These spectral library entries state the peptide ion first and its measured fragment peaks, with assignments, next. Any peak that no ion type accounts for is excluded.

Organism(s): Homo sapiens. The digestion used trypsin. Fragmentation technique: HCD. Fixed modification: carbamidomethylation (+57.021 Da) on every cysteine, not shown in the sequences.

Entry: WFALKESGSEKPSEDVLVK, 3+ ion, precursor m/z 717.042
120.081 17 imm F
129.102 99 y1-H2O
130.086 19 y1-NH3
147.113 39 y1
159.091 77 imm W
246.180 24 y2
306.159 66 a2
334.153 28 b2
405.191 29 b3
429.161 13 internal-PSED
443.747 20 y8++
458.331 16 y4
711.370 30 precursor-NH3+++
752.379 14 y14++
789.425 18 y7
816.426 20 y15++
846.399 13 b15++
872.964 13 y16++
873.471 15 y16++ M+1
886.487 100 y8
908.488 48 y17++
982.026 16 y18++
1135.539 14 b10
Certainty: 99%

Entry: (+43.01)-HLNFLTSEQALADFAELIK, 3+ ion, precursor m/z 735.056
120.081 49 imm F
129.102 45 y1-H2O
130.087 31 y1-NH3
147.113 43 y1
181.072 43 b1
199.072 23 internal-SE-H2O
217.083 32 internal-SE
240.099 25 internal-EQ-H2O
258.109 21 internal-EQ
260.198 38 y2
300.156 25 internal-LAD
314.172 32 internal-AEL
334.141 25 internal-ADF
348.158 25 internal-FAE
373.282 29 y3
391.173 37 b3-NH3
408.200 35 b3
463.184 27 internal-DFAE
538.242 26 b4-NH3
555.268 100 b4
668.350 55 b5
720.432 30 y6
751.388 32 b6-H2O
769.400 31 b6
835.455 60 y7
906.495 86 y8
1019.577 34 y9
1090.618 28 y10
Certainty: 99%